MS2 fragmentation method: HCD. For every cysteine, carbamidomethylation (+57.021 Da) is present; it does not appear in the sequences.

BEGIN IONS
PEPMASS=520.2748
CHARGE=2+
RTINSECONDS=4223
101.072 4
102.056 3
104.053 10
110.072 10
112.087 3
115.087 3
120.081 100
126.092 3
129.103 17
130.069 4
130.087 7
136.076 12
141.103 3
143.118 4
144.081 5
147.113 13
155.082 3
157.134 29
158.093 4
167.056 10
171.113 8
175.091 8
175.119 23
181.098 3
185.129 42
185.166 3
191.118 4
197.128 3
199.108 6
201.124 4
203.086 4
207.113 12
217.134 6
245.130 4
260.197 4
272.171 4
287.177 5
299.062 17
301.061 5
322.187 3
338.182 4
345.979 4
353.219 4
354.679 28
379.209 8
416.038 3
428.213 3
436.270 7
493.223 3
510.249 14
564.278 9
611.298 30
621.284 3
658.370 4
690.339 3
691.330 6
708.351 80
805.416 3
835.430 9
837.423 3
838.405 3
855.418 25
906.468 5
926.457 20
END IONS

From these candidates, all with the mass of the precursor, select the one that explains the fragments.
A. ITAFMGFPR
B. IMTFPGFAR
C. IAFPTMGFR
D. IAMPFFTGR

Which one? C, IAFPTMGFR.

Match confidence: confident
Peak assignments:
120.08 immonium F
708.35 y6
185.13 b2
611.30 y5
157.13 a2
354.68 y6^2+
855.42 y7
175.12 y1
926.46 y8
510.25 y4
104.05 immonium M
171.11 PT-28 internal
379.21 y3
691.33 y6-17
199.11 PT internal
217.13 FP-28 internal
158.09 y1-17
245.13 FP internal
690.34 y6-18
493.22 y4-17
112.09 immonium R-17
322.19 y2
181.10 PT-18 internal
428.21 y7^2+